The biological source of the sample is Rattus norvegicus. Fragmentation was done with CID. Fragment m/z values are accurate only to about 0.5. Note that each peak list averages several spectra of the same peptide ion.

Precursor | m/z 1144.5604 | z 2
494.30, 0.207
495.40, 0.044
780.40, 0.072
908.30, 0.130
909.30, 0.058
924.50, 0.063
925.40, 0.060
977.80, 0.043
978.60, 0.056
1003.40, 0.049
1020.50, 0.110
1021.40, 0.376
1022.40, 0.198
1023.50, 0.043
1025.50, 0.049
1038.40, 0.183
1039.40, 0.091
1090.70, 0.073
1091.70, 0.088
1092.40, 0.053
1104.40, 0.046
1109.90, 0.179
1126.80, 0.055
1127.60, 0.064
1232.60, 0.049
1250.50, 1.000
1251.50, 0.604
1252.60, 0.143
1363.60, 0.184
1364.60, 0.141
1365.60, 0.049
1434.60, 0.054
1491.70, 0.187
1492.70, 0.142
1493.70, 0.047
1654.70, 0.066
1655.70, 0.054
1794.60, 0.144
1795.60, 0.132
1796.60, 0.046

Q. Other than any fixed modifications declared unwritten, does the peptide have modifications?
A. No.

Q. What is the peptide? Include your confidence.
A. GYIWNYGALPQTWEDPHLK
Estimated probability: 0.99

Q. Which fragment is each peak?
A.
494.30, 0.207 [y4]
495.40, 0.044 [y4 isotope]
780.40, 0.072 [b6-NH3]
908.30, 0.130 [b8-NH3]
909.30, 0.058 [b8-NH3 isotope]
924.50, 0.063 [y7]
925.40, 0.060 [?]
977.80, 0.043 [y16++]
978.60, 0.056 [?]
1003.40, 0.049 [?]
1020.50, 0.110 [b9-H2O]
1021.40, 0.376 [b9-NH3]
1022.40, 0.198 [b9-NH3 isotope]
1023.50, 0.043 [?]
1025.50, 0.049 [y8]
1038.40, 0.183 [b9]
1039.40, 0.091 [b9 isotope]
1090.70, 0.073 [?]
1091.70, 0.088 [?]
1092.40, 0.053 [?]
1104.40, 0.046 [?]
1109.90, 0.179 [?]
1126.80, 0.055 [?]
1127.60, 0.064 [?]
1232.60, 0.049 [y10-H2O]
1250.50, 1.000 [y10]
1251.50, 0.604 [y10 isotope]
1252.60, 0.143 [?]
1363.60, 0.184 [y11]
1364.60, 0.141 [b12]
1365.60, 0.049 [b12 isotope]
1434.60, 0.054 [y12]
1491.70, 0.187 [y13]
1492.70, 0.142 [y13 isotope]
1493.70, 0.047 [?]
1654.70, 0.066 [y14]
1655.70, 0.054 [y14 isotope]
1794.60, 0.144 [b15]
1795.60, 0.132 [b15 isotope]
1796.60, 0.046 [?]